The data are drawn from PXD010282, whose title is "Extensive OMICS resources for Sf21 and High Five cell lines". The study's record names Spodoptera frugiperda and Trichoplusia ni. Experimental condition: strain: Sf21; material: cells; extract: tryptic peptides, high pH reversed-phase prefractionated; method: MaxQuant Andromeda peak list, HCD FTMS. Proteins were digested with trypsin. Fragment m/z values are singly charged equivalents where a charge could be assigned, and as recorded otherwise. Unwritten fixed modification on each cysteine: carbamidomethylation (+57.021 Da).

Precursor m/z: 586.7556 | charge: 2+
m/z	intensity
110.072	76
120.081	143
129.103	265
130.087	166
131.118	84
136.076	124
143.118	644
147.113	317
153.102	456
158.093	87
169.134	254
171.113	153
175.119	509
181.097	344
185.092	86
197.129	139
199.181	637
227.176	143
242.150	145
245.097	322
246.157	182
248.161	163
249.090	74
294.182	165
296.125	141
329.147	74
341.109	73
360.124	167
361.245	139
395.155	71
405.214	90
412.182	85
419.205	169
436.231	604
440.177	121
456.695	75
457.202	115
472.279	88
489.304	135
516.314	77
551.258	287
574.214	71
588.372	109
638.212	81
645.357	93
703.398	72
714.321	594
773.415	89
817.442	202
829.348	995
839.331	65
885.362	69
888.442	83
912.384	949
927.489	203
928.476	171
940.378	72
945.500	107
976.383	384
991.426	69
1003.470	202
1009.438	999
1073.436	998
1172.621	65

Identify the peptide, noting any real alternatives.
  VPM[+15.9949]DYDW[+3.9949]AR (confidence 0.90)

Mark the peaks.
[(175.119, "y1"), (246.157, "y2"), (436.231, "y3"), (551.258, "y4"), (714.321, "y5"), (829.348, "y6"), (976.383, "y7"), (1073.436, "y8"), (197.129, "b2"), (158.093, "y1-NH3"), (419.205, "y3-NH3"), (912.384, "y7-CH4SO"), (1009.438, "y8-CH4SO"), (169.134, "a2"), (360.124, "internal PM[+15.9949]D"), (638.212, "internal PM[+15.9949]DYD"), (136.076, "imm(Y)")]

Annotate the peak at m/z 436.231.
Identity of m/z 436.231: y3 - the last 3 residues (WAR), charge 1+.

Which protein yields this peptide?
ATP-citrate synthase (LOC118278502, A0A9R0F5G6, Spodoptera frugiperda), residues 816 to 824; number of other genes with the same peptide: 2.

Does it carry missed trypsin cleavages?
Missed sites: 0.